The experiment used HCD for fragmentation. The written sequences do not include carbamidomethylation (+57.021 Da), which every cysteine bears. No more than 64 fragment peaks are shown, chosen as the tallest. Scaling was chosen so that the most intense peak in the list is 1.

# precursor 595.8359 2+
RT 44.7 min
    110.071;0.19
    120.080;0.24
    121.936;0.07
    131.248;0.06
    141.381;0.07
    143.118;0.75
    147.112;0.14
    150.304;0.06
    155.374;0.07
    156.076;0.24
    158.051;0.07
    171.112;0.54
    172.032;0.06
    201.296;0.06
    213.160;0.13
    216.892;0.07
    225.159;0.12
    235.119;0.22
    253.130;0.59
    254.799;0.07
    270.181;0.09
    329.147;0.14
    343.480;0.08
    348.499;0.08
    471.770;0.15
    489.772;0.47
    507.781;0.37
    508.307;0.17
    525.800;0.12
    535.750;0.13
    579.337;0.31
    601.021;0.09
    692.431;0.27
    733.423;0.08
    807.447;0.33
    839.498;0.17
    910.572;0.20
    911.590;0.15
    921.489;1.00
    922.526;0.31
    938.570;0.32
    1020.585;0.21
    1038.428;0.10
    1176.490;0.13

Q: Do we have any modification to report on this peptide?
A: No, nothing to report.

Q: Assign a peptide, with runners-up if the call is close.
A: GLVNDLARVPH
Confidence: near certain

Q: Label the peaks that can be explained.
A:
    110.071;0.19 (imm(H))
    120.080;0.24 (?)
    121.936;0.07 (?)
    131.248;0.06 (?)
    141.381;0.07 (?)
    143.118;0.75 (a2)
    147.112;0.14 (?)
    150.304;0.06 (?)
    155.374;0.07 (?)
    156.076;0.24 (y1)
    158.051;0.07 (?)
    171.112;0.54 (b2)
    172.032;0.06 (?)
    201.296;0.06 (?)
    213.160;0.13 (int LV)
    216.892;0.07 (?)
    225.159;0.12 (?)
    235.119;0.22 (y2-H2O)
    253.130;0.59 (y2)
    254.799;0.07 (?)
    270.181;0.09 (b3)
    329.147;0.14 (int VND)
    343.480;0.08 (?)
    348.499;0.08 (?)
    471.770;0.15 (?)
    489.772;0.47 (?)
    507.781;0.37 (?)
    508.307;0.17 (?)
    525.800;0.12 (?)
    535.750;0.13 (?)
    579.337;0.31 (y5)
    601.021;0.09 (?)
    692.431;0.27 (?)
    733.423;0.08 (?)
    807.447;0.33 (y7)
    839.498;0.17 (?)
    910.572;0.20 (?)
    911.590;0.15 (?)
    921.489;1.00 (y8)
    922.526;0.31 (?)
    938.570;0.32 (?)
    1020.585;0.21 (?)
    1038.428;0.10 (?)
    1176.490;0.13 (?)

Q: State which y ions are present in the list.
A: y1, y2, y5, y7 and y8.

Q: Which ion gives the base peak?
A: Assignment for m/z 921.489: y8, i.e. the last 8 residues (NDLARVPH), charge 1+.

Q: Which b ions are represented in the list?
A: b2 and b3.

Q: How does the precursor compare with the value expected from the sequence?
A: The computed m/z is 595.8357; the error is therefore +0.4 ppm.